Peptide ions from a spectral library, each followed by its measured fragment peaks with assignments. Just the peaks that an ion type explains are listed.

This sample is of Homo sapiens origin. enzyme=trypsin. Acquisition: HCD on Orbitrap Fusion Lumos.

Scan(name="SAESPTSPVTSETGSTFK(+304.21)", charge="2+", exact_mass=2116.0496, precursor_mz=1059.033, peaks={
    1544.809: (0.13, "y12"),
    1457.779: (1.00, "y11"),
    1262.661: (0.93, "y9 M+1"),
    1261.658: (0.83, "y9"),
    1161.613: (0.67, "y8 M+1"),
    1160.611: (0.65, "y8"),
    1073.578: (0.37, "y7"),
    944.536: (0.77, "y6"),
    843.489: (0.73, "y5"),
    786.468: (0.31, "y4"),
    729.394: (0.14, "y11 2+"),
    699.436: (0.48, "y3"),
    660.283: (0.22, "b7"),
    642.272: (0.27, "b7-H2O"),
    598.388: (0.53, "y2"),
    482.261: (0.19, "internal PTSPV"),
    451.320: (0.80, "y1"),
    375.151: (0.29, "b4"),
    298.176: (0.14, "internal PVT"),
    288.119: (0.24, "b3"),
    286.139: (0.27, "internal SPT"),
    268.129: (0.48, "internal SPT-H2O"),
    159.076: (0.16, "b2")
})
Confidence in the match: 99%

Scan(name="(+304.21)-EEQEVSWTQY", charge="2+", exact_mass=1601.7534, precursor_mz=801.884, peaks={
    1174.570: (0.05, "b7-H2O"),
    1007.503: (0.53, "b6 M+1"),
    1006.500: (0.44, "b6"),
    988.489: (0.41, "b6-H2O"),
    920.471: (0.57, "b5 M+1"),
    919.468: (0.55, "b5"),
    891.473: (0.10, "a5"),
    820.400: (1.00, "b4"),
    792.405: (0.13, "a4"),
    691.358: (0.37, "b3"),
    663.363: (0.05, "a3"),
    563.299: (0.22, "b2"),
    434.257: (0.24, "b1"),
    411.187: (0.07, "y3"),
    394.161: (0.08, "y3-NH3"),
    375.166: (0.04, "internal SWT"),
    357.157: (0.05, "internal SWT-H2O"),
    310.139: (0.12, "y2"),
    305.214: (0.07, "tag ion"),
    293.113: (0.35, "y2-NH3"),
    292.129: (0.48, "y2-H2O"),
    288.134: (0.05, "internal WT"),
    274.118: (0.12, "internal SW"),
    258.108: (0.06, "internal EQ"),
    246.124: (0.10, "internal SW-CO"),
    240.098: (0.07, "internal EQ-H2O"),
    230.113: (0.43, "internal TQ"),
    212.103: (0.05, "internal TQ-H2O"),
    182.081: (0.10, "y1"),
    159.092: (0.72, "imm. W"),
    136.076: (0.08, "imm. Y")
})
Confidence in the match: 99%

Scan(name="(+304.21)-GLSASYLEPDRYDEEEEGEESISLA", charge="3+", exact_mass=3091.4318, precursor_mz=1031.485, peaks={
    1437.655: (0.54, "b23-NH3 2+ M+1"),
    1437.152: (0.18, "b23-NH3 2+"),
    1337.096: (0.71, "b21-NH3 2+"),
    1302.583: (0.42, "b20 2+ M+1"),
    1302.085: (0.17, "b20 2+"),
    1237.560: (0.19, "b19 2+"),
    1173.542: (0.63, "b18 2+ M+1"),
    1173.041: (0.26, "b18 2+"),
    1144.530: (0.36, "b17 2+"),
    1126.614: (0.42, "b8 M+1"),
    1125.609: (0.40, "b8"),
    1080.510: (1.00, "b16 2+ M+1"),
    1080.008: (0.45, "b16 2+"),
    1015.487: (0.26, "b15 2+"),
    996.567: (0.15, "b7"),
    951.468: (0.39, "b14 2+ M+1"),
    950.966: (0.26, "b14 2+"),
    886.445: (0.26, "b13 2+"),
    883.485: (0.71, "b6"),
    865.476: (0.12, "b6-H2O"),
    720.421: (0.46, "b5"),
    702.411: (0.41, "b5-H2O"),
    633.389: (0.24, "b4"),
    562.353: (0.17, "b3"),
    475.320: (0.15, "b2"),
    316.114: (0.18, "internal EEG"),
    298.103: (0.18, "internal EEG-H2O"),
    290.171: (0.13, "y3"),
    203.139: (0.16, "y2"),
    136.076: (0.61, "imm. Y")
})
Confidence in the match: 99%